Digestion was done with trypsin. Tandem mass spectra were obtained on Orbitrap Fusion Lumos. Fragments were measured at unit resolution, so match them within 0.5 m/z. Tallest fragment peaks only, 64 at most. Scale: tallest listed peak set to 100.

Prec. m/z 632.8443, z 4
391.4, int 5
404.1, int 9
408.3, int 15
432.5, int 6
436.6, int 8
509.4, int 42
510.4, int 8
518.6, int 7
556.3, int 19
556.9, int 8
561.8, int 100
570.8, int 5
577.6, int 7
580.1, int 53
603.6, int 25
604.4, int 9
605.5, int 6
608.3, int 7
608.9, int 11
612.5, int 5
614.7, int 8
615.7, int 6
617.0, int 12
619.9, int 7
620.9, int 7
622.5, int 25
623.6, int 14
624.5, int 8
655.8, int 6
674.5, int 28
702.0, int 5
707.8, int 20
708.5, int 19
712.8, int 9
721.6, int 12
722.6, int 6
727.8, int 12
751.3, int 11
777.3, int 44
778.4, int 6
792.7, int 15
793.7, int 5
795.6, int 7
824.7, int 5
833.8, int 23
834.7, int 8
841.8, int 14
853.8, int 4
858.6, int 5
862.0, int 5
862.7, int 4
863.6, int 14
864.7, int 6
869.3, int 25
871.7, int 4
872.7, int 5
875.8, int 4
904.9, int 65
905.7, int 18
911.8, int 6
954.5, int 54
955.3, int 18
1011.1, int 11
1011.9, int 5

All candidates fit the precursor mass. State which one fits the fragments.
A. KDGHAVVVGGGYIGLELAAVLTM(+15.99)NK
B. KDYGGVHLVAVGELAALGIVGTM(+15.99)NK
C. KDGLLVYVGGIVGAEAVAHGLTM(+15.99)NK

A - KDGHAVVVGGGYIGLELAAVLTM(+15.99)NK. Counting the matched b and y ions gives 26 for A, 11 for B and 10 for C.

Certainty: confident, 99%
Peaks accounted for: y3 (408.3); y5 (622.5); y6 (721.6); y7 (792.7); y18++ (911.8); b8++ (404.1); b15++ (712.8); b16++ (777.3); b18++ (869.3); b18+++ (580.1); b19++ (904.9); b19+++ (603.6); b20++ (954.5); b21+++ (674.5); y4 or b5 (509.4); y16++ or b17++ (833.8); y8 or b9 (863.6); b21++ or y20++ (1011.1); y5 iso1 (623.6); y6 iso1 (722.6); y7 iso1 (793.7)